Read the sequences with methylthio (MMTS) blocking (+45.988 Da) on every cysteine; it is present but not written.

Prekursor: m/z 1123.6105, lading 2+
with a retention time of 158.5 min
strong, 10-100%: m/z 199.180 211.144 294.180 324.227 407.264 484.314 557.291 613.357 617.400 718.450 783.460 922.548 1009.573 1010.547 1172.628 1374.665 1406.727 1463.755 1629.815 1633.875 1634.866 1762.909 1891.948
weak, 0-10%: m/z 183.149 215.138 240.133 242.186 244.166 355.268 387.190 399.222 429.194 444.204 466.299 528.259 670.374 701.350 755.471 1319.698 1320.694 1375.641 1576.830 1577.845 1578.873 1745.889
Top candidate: ILKEEGIGSFYSGFTPILFK (firm)
PTMs: none; Theoretical neutral mass: 2245.2035 Da; Share of listed intensity explained: 85%; Bonds covered: 14 of 19; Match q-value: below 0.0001; Protein match: Mitochondrial phosphate carrier protein (MIR1, P23641); Position in protein: 160-179; Organism: Saccharomyces cerevisiae; Precursor neutral mass: 2245.206 Da; Residues whose order the peaks leave open: I1-K3, G13-F14, P16-I17, F19-K20
Peak labels: 294.180 = y(2) | 407.264 = y(3) | 617.400 = y(5) | 718.450 = y(6) | 922.548 = y(8) | 1009.573 = y(9) | 1172.628 = y(10) | 1319.698 = y(11) | 1406.727 = y(12) | 1463.755 = y(13) | 1576.830 = y(14) | 1633.875 = y(15) | 1762.909 = y(16) | 1891.948 = y(17) | 355.268 = b(3) | 484.314 = b(4) | 613.357 = b(5) | 670.374 = b(6) | 783.460 = b(7) | 1629.815 = b(15) | 1745.889 = y(16)-NH3 | 466.299 = b(4)-H2O | 199.180 = a(2) | 755.471 = a(7) | 183.149 = int. PI-CO | 211.144 = int. PI | 242.186 = int. LK | 324.227 = int. PIL | 387.190 = int. KEE | 429.194 = int. EEGI | 1320.694 = y(11) iso1 | 1577.845 = y(14) iso1 | 1634.866 = y(15) iso1

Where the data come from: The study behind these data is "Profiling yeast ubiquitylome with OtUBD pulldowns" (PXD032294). Organism: Saccharomyces cerevisiae. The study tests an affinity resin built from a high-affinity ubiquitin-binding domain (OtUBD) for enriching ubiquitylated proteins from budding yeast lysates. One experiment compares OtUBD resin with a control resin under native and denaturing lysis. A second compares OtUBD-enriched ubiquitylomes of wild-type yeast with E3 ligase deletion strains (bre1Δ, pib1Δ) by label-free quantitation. Conditions of this sample: material: whole cell lysate, affinity pulldown eluate; medium: YPD; time: mid-exponential phase. The proteins underwent trypsin digestion. Data acquired on Q Exactive.